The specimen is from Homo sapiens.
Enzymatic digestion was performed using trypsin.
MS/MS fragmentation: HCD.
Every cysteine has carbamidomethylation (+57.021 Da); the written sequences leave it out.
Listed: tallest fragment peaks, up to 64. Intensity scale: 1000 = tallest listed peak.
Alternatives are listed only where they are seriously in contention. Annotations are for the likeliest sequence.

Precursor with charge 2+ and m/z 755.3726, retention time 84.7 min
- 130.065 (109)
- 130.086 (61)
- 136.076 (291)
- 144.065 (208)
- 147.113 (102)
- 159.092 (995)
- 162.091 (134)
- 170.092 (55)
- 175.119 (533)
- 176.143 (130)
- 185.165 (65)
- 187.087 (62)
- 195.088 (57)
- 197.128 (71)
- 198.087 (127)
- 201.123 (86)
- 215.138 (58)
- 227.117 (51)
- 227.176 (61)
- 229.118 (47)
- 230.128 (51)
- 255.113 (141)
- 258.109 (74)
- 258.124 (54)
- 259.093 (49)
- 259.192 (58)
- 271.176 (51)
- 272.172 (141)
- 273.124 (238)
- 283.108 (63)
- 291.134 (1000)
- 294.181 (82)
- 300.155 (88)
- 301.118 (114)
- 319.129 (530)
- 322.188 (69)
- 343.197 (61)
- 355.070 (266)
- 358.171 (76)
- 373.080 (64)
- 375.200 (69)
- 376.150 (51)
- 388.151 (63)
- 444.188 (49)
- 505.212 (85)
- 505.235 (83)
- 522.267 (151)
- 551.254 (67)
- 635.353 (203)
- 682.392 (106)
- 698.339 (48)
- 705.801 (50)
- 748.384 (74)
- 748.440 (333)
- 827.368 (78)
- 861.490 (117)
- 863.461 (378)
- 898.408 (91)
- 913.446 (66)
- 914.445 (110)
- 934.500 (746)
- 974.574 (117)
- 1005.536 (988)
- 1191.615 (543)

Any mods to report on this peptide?
Yes, it has acetylation on the N-terminus.

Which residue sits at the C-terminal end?
Arginine, i.e. R.

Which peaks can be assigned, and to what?
mz,ion
175.119,y1
375.200,y3
522.267,y4
635.353,y5
748.440,y6
863.461,y7
934.500,y8
1005.536,y9
1191.615,y10
319.129,b2
505.212,b3
358.171,y3-NH3
301.118,b2-H2O
144.065,a1
291.134,a2
201.123,int(DI-CO)
227.176,int(II)
229.118,int(DI)
230.128,int(WA-CO)
258.109,int(AAD)
258.124,int(WA)
300.155,int(ADI)
444.188,int(WAAD)
159.092,Imm-W

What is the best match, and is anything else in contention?
[Acetyl]-EFWAADIIFAER
Reliability: 0.99
Next best: none

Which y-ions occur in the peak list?
y1, y3, y4, y5, y6, y7, y8, y9 and y10.

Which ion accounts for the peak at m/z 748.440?
The ion observed at m/z 748.440 is y6. It represents the last 6 residues (IIFAER), charge 1+.